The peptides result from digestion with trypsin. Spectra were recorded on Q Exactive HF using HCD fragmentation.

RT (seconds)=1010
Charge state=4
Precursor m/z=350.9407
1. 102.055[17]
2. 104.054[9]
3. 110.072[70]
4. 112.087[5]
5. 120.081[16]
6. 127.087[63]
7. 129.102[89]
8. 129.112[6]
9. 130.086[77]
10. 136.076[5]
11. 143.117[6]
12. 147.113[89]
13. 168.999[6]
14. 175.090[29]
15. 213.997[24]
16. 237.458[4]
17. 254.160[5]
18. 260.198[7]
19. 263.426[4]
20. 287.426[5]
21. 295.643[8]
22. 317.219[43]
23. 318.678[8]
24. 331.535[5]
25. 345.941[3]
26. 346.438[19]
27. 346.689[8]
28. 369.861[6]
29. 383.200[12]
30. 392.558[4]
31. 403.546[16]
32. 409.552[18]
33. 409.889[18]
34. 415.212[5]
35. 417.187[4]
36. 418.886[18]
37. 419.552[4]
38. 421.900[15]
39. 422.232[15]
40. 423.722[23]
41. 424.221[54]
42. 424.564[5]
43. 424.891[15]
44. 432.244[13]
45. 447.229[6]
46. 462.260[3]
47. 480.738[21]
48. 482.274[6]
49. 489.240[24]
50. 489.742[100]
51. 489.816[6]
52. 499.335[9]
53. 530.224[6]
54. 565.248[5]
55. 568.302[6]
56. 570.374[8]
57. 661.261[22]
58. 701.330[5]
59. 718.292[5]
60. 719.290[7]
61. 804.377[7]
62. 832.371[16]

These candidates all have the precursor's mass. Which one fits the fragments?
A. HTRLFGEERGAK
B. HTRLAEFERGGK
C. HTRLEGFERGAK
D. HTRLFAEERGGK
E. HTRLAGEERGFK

The answer is HTRLAGEERGFK, option E. Tally of matched b and y ions: 4 for A, 4 for B, 4 for C, 4 for D and 8 for E.

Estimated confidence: near certain
Peak identities:
147.11 y1
254.16 y4^2
447.23 y8^2
421.90 y11^3
318.68 b6^2
383.20 b7^2
369.86 b10^3
418.89 b11^3
129.10 y1-H2O
130.09 y1-NH3
346.44 precursor-H2O^4
346.69 precursor-NH3^4
102.06 Imm-E
110.07 Imm-H
112.09 Imm-R-NH3
120.08 Imm-F
129.11 Imm-R
422.23 y11^3+i